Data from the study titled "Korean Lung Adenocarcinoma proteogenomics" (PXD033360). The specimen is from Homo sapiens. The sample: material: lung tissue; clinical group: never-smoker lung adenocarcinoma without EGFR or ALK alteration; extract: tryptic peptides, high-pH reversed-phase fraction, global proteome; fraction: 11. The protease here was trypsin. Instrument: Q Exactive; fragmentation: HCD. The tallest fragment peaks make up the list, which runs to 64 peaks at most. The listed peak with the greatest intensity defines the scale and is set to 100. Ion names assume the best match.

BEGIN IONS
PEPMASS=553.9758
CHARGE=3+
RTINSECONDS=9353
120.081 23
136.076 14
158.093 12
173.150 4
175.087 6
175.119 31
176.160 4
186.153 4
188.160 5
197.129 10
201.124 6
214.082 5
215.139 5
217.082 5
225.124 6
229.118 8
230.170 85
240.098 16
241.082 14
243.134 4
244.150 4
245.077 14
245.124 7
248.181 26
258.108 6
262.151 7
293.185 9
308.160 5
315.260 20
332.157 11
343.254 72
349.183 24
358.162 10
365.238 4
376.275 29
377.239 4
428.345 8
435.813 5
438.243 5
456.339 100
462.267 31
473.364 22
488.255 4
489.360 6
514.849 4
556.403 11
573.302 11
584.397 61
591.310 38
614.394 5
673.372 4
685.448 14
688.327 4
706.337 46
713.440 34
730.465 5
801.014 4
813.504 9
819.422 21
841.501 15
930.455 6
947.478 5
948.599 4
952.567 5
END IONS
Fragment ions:
y(1): 175.119
y(2): 262.151
y(3): 349.183
y(4): 462.267
y(5): 591.310
y(6): 706.337
y(7): 819.422
y(8): 947.478
b(1): 343.254
b(2): 456.339
b(3): 584.397
b(4): 713.440
b(5): 841.501
y(1)-NH3: 158.093
y(2)-NH3: 245.124
y(3)-NH3: 332.157
y(5)-H2O: 573.302
y(6)-H2O: 688.327
y(8)-NH3: 930.455
a(1): 315.260
a(2): 428.345
a(3): 556.403
a(4): 685.448
a(5): 813.504
int IS: 201.124
int EI-CO: 215.139
int DE-CO: 217.082
int EI-H2O: 225.124
int LD: 229.118
int QE-H2O: 240.098
int EI: 243.134
int DE: 245.077
int QE: 258.108
int LDE: 358.162
tag ion: 230.170
Match: (+229.16)-LLQEQLDEISSR
Estimated confidence: confident, 99%
PTMs: a TMT 6/10/11-plex tag on the N-terminus
Chemical formula: C68[13C]4H123N18[15N]O25
Explained intensity: 76%
Backbone bonds with an ion: 11 of 11
Protein's organism: Homo sapiens
Measured neutral mass: 1658.906 Da
Order taken from the database: none